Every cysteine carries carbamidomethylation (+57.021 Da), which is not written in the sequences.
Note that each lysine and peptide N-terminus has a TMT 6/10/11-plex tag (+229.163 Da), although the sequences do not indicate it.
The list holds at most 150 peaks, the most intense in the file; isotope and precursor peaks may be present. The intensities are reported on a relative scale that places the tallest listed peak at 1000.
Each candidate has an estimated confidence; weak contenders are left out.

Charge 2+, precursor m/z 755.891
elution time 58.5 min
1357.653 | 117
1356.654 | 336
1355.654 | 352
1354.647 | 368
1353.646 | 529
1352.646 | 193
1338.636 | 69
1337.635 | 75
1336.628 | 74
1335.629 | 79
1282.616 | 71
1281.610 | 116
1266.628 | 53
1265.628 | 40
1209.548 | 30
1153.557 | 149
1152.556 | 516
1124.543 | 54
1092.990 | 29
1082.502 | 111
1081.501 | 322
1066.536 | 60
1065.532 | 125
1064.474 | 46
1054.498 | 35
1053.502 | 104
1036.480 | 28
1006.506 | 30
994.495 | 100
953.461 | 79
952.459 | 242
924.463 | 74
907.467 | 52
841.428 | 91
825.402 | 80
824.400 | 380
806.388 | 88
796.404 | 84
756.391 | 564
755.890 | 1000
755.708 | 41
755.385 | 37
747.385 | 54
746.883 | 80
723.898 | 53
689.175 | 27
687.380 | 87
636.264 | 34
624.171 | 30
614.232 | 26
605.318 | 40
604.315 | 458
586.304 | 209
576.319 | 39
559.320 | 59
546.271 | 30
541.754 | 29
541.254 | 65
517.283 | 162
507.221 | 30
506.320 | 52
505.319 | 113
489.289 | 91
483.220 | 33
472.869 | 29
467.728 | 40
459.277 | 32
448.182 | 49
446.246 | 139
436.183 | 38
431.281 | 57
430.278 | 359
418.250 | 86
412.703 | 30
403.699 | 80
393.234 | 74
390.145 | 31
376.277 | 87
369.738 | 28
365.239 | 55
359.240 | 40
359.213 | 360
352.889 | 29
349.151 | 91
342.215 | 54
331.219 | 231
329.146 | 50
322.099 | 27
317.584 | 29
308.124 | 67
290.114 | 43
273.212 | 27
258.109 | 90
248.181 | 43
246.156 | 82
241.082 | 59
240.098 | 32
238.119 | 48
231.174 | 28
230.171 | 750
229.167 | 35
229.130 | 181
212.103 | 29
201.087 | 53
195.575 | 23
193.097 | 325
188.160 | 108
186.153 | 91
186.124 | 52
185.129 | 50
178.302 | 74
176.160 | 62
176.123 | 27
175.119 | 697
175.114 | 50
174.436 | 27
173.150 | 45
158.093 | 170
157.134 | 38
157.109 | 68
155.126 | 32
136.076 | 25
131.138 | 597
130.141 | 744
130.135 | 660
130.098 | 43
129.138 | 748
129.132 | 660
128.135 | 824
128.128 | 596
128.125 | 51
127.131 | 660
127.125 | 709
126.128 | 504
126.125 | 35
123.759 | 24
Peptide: no peptide assigned
Measured neutral mass: 1509.767 Da

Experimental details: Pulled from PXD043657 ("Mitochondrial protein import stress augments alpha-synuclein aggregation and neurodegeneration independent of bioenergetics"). Sample organism: Mus musculus. Sample conditions: material: spinal cord, Triton X-100 insoluble fraction; extract: 0.5% Triton X-100 insoluble fraction. Digestion: trypsin. Spectra were acquired on Orbitrap Fusion Lumos.